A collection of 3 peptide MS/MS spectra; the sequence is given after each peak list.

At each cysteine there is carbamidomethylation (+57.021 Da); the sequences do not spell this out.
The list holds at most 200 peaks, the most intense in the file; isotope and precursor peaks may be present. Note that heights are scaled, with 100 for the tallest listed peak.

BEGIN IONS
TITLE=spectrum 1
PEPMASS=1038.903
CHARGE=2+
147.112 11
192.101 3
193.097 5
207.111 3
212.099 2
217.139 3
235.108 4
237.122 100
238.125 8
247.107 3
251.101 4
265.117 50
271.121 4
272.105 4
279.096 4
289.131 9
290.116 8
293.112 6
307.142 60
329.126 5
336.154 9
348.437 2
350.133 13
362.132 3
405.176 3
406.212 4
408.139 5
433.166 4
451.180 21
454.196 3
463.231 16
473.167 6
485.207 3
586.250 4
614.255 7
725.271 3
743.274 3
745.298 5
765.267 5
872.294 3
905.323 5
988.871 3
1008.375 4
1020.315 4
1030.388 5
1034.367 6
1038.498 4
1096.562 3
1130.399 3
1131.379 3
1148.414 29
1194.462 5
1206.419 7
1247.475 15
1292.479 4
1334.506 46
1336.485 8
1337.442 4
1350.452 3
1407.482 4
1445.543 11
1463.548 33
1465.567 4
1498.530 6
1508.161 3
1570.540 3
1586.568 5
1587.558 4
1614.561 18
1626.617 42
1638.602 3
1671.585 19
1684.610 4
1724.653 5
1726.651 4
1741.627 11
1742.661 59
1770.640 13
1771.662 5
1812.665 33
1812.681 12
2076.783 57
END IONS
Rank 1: TYADYESVNECMEGVCK with a sodium ion in place of a proton (+21.982 Da) (unlocalised)
Confidence: 90%
Observed mass: 2075.791 Da
Peak assignments:
- y1, 147.11
- internal YA-CO, 207.11
- internal YA, 235.11
- a2, 237.12
- a2 13C, 238.13
- b2-H2O, 247.11
- internal DY-CO, 251.10
- b2, 265.12
- internal DY, 279.10
- y2-H2O, 289.13
- y2-NH3, 290.12
- internal YE, 293.11
- y2, 307.14
- b3, 336.15
- internal YAD, 350.13
- y3, 406.21
- internal DYE, 408.14
- b4-H2O, 433.17
- b4, 451.18
- y4, 463.23
- y5, 614.26
- b6-H2O, 725.27
- y6, 745.30
- y7, 905.32
- p-NH3^2, 1030.39
- y8, 1034.37
- y9-H2O, 1130.40
- y9-NH3, 1131.38
- y9, 1148.41
- y10, 1247.48
- y11, 1334.51
- b12-H2O, 1445.54
- b12, 1463.55
- a13, 1586.57
- a13 13C, 1587.56
- b13, 1614.56
- y13, 1626.62
- b14, 1671.59
- y14, 1741.63
- a15, 1742.66
- b15, 1770.64
- y15, 1812.68
- p, 2076.78

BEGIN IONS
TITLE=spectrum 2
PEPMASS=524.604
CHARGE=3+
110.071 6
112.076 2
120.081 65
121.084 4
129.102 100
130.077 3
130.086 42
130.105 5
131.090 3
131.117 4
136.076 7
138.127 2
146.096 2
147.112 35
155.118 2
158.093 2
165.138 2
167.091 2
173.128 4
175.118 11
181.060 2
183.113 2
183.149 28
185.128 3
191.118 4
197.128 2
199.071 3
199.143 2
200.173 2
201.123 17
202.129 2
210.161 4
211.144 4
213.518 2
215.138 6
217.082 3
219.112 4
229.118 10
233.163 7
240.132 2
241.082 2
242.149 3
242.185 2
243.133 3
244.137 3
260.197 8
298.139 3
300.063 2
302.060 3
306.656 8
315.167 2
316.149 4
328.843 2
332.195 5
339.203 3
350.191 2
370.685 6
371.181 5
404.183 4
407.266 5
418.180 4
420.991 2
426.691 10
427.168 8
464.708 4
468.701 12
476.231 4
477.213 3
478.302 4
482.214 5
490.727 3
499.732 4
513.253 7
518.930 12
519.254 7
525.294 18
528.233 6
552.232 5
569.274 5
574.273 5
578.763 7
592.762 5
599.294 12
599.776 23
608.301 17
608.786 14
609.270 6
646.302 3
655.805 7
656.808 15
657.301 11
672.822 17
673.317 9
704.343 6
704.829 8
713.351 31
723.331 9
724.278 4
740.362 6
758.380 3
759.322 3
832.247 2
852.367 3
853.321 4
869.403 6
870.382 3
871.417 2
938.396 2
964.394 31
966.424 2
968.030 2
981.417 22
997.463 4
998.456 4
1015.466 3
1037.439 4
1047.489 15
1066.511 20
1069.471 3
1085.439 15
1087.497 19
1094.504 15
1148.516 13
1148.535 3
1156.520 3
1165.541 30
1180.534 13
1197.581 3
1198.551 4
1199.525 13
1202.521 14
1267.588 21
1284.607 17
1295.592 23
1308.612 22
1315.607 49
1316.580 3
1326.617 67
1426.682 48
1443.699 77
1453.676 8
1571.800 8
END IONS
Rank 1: KVESLQEEIAFLK, carrying a calcium ion in place of two protons (+37.947 Da) at an undetermined site
Confidence: 90%
Observed mass: 1570.790 Da
Peak assignments:
- Imm-F, 120.08
- Imm-F 13C, 121.08
- y1-H2O, 129.10
- y1-NH3, 130.09
- y1-H2O 13C, 130.11
- y1-NH3 13C, 131.09
- y1, 147.11
- internal SL-CO, 173.13
- internal SL-H2O, 183.11
- internal IA, 185.13
- internal AF-CO, 191.12
- a2, 200.17
- internal SL, 201.12
- internal SL 13C, 202.13
- b2-H2O, 210.16
- b2-NH3, 211.14
- internal EI-CO, 215.14
- internal AF, 219.11
- internal LQ, 242.15
- y2-H2O, 242.19
- internal EI, 243.13
- y2, 260.20
- b5^2, 298.14
- internal IAF, 332.20
- y3, 407.27
- b7-NH3^2, 418.18
- b7^2, 426.69
- y4, 478.30
- p-NH3^3, 518.93
- b10-H2O^2, 574.27
- b11^2, 656.81
- y11^2, 672.82
- b12-H2O^2, 704.34
- b12^2, 713.35
- b6, 723.33
- b8-NH3, 964.39
- b8, 981.42
- a9, 1066.51
- b9, 1094.50
- b10-NH3, 1148.52
- b10, 1165.54
- b11-NH3, 1295.59
- y11-H2O, 1326.62
- y12-NH3, 1426.68
- y12, 1443.70
- p, 1571.80

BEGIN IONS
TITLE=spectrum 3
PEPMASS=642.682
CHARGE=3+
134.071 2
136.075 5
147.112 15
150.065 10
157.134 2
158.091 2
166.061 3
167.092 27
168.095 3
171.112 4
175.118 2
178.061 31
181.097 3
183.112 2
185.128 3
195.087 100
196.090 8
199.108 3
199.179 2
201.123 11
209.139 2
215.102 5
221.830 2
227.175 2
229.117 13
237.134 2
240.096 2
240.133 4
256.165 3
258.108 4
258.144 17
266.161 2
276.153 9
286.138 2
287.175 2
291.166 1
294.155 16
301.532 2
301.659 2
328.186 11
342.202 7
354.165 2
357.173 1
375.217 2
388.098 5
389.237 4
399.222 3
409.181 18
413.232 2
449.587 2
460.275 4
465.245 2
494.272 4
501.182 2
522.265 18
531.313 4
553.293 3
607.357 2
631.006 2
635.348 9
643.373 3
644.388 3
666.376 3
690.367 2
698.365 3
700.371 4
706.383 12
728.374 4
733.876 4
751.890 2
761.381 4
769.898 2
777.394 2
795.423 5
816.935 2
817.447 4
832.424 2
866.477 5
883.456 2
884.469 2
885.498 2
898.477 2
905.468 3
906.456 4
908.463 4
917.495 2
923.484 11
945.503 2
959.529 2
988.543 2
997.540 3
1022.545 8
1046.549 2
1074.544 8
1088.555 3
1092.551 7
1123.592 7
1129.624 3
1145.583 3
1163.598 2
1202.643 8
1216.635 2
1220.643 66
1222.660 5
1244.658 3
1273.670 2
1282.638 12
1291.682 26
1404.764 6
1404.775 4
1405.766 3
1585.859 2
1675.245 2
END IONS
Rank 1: GHVDILAPTVQELAALEK plus a sodium ion in place of a proton (+21.982 Da), site not determined
Confidence: 90%
Observed mass: 1925.024 Da
Peak assignments:
- y1, 147.11
- internal LA-CO, 157.13
- a2, 167.09
- a2 13C, 168.10
- internal PT-CO, 171.11
- internal PT-H2O, 181.10
- internal TV-H2O, 183.11
- internal LA, 185.13
- b2, 195.09
- b2 13C, 196.09
- internal PT, 199.11
- internal IL-CO, 199.18
- internal TV, 201.12
- internal HV-CO, 209.14
- internal VD, 215.10
- internal IL, 227.18
- internal DI, 229.12
- internal HV, 237.13
- internal LAA, 256.17
- y2-H2O, 258.14
- y5^2, 266.16
- y2, 276.15
- b3, 294.16
- internal VDI, 328.19
- internal DIL, 342.20
- y3, 389.24
- b4, 409.18
- y4, 460.28
- internal HVDI, 465.25
- a5, 494.27
- b5, 522.27
- y5, 531.31
- y10-H2O^2, 553.29
- a6, 607.36
- b6, 635.35
- y6, 644.39
- b13^2, 698.37
- b7, 706.38
- b14^2, 733.88
- y7, 795.42
- y15^2, 816.94
- y16^2, 866.48
- y8-H2O, 905.47
- y8-NH3, 906.46
- y8, 923.48
- y9, 1022.55
- y10, 1123.59
- y11-H2O, 1202.64
- y11, 1220.64
- y12-H2O, 1273.67
- b12, 1282.64
- y12, 1291.68
- y13, 1404.78

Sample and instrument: Sample species: Rattus norvegicus. The digesting enzyme was trypsin. Data acquired on Q Exactive. The software merged each recognised isotope cluster into one peak at charge 1.